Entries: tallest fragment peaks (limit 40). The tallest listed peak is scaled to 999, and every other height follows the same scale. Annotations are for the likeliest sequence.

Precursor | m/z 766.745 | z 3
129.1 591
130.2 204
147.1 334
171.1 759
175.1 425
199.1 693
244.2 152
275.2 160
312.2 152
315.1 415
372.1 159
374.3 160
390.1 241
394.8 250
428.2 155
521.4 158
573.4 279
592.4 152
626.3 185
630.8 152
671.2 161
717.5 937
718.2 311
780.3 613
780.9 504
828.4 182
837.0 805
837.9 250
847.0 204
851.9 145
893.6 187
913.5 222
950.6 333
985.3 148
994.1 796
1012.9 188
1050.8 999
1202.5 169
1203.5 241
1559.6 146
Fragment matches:
- y1 +K, 147.1
- y2 +K, 275.2
- y3 +V, 374.3
- y10, 1202.5
- y14, 1559.6
- y14^2+, 780.3
- y15^2+ +I, 837.0
- y16^2+ +L, 893.6
- y17^2+ +N, 950.6
- y18^2+ +S, 994.1
- y19^2+ +I, 1050.8
- b2 +VV, 199.1
- b3 +I, 312.2
- b6 +SNL, 626.3
- b19^2+, 1012.9
- b20^3+ +K, 718.2
- y1-H2O, 129.1
- b14-H2O^2+, 717.5
- a2, 171.1
- y18-H2O^2+ or y18-NH3^2+, 985.3
Putative IDs:
1) VVISNLIGGENPEEKSEEVKK | 0.99
Modified residues: none | Monoisotopic mass: 2297.2115 Da | Backbone bonds with an ion: 10 of 20 | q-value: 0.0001 | Organism: Xenopus laevis | Residues the ladder does not order: G8-N11, P12-E18

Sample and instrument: organism=Xenopus laevis. Experimental condition: material: egg extract; extract: biotinylated H3.3 N-terminal tail peptide pull-down, streptavidin beads. Digest: trypsin. The fragmentation method was HCD, and the measurements were made on Orbitrap Fusion. Fragment tolerance: 0.5 m/z.